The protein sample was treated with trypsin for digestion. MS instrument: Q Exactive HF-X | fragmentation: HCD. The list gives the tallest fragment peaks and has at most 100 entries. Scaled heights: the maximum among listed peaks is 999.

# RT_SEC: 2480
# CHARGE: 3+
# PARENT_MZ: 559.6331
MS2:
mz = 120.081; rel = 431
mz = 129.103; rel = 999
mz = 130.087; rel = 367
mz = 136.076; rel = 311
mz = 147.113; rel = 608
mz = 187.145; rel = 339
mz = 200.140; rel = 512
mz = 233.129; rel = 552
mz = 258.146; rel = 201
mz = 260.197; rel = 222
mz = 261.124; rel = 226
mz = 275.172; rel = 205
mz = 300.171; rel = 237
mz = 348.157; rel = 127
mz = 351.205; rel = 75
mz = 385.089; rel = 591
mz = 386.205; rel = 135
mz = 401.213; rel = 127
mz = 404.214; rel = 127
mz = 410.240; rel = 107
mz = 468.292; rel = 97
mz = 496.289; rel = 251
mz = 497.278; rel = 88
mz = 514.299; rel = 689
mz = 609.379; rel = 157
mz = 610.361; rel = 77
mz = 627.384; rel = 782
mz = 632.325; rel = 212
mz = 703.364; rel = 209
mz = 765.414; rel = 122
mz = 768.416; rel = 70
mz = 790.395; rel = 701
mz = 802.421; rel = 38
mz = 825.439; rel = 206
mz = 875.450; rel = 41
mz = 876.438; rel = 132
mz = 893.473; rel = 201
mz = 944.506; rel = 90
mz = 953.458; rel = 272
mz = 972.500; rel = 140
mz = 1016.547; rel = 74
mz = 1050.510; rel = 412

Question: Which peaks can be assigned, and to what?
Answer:
129.103 y1-H2O
130.087 y1-NH3
136.076 imm Y
147.113 y1
233.129 int. PY-CO
258.146 y2-NH3
261.124 int. PY
275.172 y2
300.171 b3
348.157 int. PYS
386.205 y3-H2O
401.213 b4
404.214 y3
496.289 b5-H2O
514.299 b5
609.379 b6-H2O
610.361 b6-NH3
627.384 b6
632.325 y5
703.364 y6
790.395 y7
953.458 y8
1050.510 y9

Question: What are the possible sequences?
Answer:
  NKGTIIPYSAEVEQK (prob. 99%)

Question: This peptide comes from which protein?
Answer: Obg-like ATPase 1 (PF3D7_0722400, Q8IBM9), residues 253 to 267.

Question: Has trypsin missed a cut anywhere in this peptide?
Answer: 1 left uncut: after K2.

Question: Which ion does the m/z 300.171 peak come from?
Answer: Peak at m/z 300.171, assigned b3: the first 3 residues (NKG), charge 1+.